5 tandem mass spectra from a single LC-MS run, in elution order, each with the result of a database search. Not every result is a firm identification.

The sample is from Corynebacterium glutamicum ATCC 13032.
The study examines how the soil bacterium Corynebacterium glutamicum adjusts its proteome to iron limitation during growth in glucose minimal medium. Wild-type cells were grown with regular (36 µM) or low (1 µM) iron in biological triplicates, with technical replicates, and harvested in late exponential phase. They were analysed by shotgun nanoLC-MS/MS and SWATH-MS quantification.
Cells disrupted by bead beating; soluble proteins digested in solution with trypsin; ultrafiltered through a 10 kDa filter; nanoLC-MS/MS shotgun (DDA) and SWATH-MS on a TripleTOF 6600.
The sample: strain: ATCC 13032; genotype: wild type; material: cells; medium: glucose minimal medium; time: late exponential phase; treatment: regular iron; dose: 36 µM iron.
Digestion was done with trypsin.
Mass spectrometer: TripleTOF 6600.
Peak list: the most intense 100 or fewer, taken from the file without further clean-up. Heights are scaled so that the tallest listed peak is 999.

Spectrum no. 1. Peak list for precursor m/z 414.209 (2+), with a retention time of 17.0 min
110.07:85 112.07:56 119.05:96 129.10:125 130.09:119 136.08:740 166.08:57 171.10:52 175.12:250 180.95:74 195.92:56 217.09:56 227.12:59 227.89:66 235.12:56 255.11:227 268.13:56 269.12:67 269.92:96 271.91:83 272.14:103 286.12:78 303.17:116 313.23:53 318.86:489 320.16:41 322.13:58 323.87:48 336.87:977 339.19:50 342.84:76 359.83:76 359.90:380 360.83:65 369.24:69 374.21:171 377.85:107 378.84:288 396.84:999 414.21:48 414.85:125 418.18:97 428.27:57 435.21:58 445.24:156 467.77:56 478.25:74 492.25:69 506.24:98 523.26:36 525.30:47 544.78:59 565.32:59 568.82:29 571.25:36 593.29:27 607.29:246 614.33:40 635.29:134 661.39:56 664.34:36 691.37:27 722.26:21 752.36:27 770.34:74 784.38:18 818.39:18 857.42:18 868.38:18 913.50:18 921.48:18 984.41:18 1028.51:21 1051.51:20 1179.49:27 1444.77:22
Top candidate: not identified

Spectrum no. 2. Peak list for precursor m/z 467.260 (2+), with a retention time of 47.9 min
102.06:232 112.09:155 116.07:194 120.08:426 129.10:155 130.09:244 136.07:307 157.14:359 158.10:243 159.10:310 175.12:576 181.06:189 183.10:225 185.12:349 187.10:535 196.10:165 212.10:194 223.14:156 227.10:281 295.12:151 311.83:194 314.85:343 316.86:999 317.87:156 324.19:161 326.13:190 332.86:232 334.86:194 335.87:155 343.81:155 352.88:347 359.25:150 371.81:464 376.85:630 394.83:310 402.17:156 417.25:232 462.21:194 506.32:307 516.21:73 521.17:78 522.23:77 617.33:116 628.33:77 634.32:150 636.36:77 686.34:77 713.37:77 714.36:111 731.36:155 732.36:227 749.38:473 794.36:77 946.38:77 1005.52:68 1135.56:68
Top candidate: ALNEFAIR
Match confidence: 0.55
Ion assignments: 112.09 is imm R-NH3; 120.08 is imm F; 157.14 is a2; 175.12 is y1; 359.25 is y3; 506.32 is y4; 732.36 is y6-NH3; 749.38 is y6

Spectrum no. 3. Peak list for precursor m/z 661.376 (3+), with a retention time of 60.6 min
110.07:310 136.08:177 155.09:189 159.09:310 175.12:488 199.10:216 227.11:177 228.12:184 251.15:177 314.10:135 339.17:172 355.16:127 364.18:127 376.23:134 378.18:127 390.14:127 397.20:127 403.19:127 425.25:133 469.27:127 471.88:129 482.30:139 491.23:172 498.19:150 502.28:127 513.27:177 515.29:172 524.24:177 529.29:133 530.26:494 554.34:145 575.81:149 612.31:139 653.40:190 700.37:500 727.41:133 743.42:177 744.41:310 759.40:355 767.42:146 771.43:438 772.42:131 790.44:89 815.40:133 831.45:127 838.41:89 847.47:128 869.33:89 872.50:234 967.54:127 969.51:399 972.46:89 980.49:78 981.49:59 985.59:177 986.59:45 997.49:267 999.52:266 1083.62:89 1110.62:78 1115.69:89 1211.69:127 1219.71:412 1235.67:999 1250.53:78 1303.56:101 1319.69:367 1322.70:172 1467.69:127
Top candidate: no peptide assigned

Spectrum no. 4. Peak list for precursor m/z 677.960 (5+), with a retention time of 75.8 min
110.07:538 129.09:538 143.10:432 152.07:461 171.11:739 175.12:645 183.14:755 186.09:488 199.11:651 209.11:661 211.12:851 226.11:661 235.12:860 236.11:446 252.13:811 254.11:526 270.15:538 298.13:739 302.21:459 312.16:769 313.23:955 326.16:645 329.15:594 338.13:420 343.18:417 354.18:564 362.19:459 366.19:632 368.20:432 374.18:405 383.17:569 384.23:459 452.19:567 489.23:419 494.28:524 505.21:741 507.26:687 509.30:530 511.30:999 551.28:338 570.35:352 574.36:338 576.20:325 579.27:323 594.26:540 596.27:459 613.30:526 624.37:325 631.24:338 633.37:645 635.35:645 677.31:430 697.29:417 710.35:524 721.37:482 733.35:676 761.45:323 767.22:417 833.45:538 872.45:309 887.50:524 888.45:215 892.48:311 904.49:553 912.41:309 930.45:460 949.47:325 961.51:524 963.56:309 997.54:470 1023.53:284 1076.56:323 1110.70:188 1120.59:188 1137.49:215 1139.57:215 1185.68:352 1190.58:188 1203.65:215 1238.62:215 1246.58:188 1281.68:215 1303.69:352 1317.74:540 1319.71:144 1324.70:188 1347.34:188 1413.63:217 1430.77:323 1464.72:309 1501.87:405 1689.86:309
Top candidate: IGGDVGNPIAISEPHSPTAAAINEIAEHLAHRK
Match confidence: 0.55
Ion assignments: 171.11 is y4+++; 494.28 is y4-NH3; 511.30 is y4; 596.27 is b7-NH3; 613.30 is b7; 710.35 is b8; 761.45 is y6; 961.51 is y8; 1076.56 is b12-H2O; 1203.65 is y10; 1430.77 is y12; 1464.72 is b30-H2O++

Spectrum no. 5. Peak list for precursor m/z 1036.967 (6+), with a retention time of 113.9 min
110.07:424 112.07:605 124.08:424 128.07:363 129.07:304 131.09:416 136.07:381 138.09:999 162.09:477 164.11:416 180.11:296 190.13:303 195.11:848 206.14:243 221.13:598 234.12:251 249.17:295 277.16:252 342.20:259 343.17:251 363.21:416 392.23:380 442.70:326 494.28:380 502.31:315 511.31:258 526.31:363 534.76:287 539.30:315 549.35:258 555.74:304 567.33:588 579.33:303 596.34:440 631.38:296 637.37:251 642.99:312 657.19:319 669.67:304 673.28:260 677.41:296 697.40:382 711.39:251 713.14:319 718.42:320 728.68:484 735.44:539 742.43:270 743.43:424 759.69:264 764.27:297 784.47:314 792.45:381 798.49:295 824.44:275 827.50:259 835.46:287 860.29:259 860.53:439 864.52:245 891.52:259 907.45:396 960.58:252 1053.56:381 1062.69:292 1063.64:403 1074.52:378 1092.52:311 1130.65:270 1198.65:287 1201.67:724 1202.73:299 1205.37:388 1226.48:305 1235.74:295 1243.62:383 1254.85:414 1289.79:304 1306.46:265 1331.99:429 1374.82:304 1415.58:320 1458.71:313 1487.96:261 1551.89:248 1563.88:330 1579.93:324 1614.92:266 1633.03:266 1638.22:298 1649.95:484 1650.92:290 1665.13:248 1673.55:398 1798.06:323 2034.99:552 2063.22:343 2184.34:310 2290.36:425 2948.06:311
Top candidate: no reliable match